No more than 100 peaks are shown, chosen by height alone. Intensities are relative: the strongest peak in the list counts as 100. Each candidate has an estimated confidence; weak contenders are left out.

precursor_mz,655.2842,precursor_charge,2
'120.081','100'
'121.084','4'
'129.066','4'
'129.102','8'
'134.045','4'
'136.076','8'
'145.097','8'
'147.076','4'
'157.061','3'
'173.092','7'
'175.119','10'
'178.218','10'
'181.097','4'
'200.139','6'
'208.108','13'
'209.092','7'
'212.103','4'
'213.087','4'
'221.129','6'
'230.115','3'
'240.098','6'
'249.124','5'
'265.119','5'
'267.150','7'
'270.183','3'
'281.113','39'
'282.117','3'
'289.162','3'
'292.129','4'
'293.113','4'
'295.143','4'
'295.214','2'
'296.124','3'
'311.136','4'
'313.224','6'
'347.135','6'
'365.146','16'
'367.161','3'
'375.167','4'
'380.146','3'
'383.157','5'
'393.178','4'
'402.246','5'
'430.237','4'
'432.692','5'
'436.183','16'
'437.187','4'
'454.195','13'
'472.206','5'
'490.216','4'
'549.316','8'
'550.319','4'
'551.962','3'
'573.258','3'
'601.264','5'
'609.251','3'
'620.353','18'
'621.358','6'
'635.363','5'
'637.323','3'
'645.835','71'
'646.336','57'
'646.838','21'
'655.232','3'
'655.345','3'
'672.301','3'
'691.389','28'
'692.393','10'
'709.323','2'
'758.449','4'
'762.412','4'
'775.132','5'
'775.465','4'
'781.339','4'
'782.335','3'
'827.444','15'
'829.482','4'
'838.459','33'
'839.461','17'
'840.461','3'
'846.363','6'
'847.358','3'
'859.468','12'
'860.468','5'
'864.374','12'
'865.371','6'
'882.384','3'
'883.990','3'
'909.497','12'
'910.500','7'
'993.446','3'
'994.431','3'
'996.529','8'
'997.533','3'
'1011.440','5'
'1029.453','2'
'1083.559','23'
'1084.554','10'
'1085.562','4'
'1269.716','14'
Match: TATSEYQTFFD (near certain, 99%)
Mods: none
Elemental formula: C59H80N12O22
Error: +2.2 ppm
Bonds covered: 6 of 10
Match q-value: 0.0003
Cleavage: one end was not made by the enzyme
Residues the ladder does not order: T1-A2, T3-E5, Y6-Q7
Peak labels: 120.08 [immonium F]; 121.08 [immonium F isotope]; 134.05 [y(1)]; 136.08 [immonium Y]; 145.10 [a(2)]; 173.09 [b(2)]; 281.11 [y(2)]; 282.12 [y(2) isotope]; 375.17 [internal YQT-H2O]; 380.15 [internal SEY]; 393.18 [internal YQT]; 472.21 [b(5)-H2O]; 490.22 [b(5)]; 781.34 [b(7)]; 864.37 [b(8)-H2O]; 865.37 [b(8)-H2O isotope]; 882.38 [b(8)]; 1011.44 [b(9)-H2O]; 1029.45 [b(9)]

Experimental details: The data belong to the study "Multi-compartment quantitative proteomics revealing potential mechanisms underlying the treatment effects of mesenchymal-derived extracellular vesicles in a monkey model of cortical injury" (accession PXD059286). The sample originates from Macaca mulatta. Recorded for this sample: material: depleted plasma; health: cortical injury of primary motor cortex; time: 14 days after injury (before second infusion). Protease used: trypsin. These are HCD spectra acquired on Orbitrap Fusion Lumos.